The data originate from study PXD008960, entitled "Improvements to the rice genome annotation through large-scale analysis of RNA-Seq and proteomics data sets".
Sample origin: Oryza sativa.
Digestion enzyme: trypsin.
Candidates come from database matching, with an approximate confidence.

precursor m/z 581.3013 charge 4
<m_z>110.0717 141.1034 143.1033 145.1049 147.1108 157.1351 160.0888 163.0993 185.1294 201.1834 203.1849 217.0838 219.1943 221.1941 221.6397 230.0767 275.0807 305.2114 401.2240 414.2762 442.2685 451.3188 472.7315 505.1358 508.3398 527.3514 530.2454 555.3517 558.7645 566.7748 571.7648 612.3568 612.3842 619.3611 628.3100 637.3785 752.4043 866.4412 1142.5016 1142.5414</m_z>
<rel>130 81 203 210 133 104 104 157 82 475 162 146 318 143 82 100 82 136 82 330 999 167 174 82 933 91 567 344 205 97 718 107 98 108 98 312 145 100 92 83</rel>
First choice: [iTRAQ8plex]-HIGGC[Carbamidomethyl]DDTLALNNEGK[iTRAQ8plex] 0.99
Modifications: an iTRAQ 8-plex tag on the N-terminus, carbamidomethylation on C5 and an iTRAQ 8-plex tag on K16; Molecular formula: C83[13C]14H160N28[15N]2O33S; Matched intensity: 62%; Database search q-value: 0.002; Protein match: Glutaredoxin-C6 (GRXC6, P55142); Observed mass: 2321.176 Da; Stretches of unproven order: G3-D6, T8-N13
Fragment ions:
| m/z | ion |
|---|---|
| 110.07 | Imm-H |
| 157.14 | int(LA-CO) |
| 185.13 | int(LA) |
| 217.08 | int(DT) |
| 221.64 | b1++ |
| 275.08 | int(GGC[Carbamidomethyl]) |
| 305.21 | whole tag |
| 414.28 | a1+ |
| 442.27 | b1+ |
| 451.32 | y1+ |
| 472.73 | b6++ |
| 508.34 | y2+ |
| 530.25 | b7++ |
| 555.35 | b2+ |
| 571.76 | b8-H2O++ |
| 628.31 | b9-H2O++ |
| 637.38 | y3+ |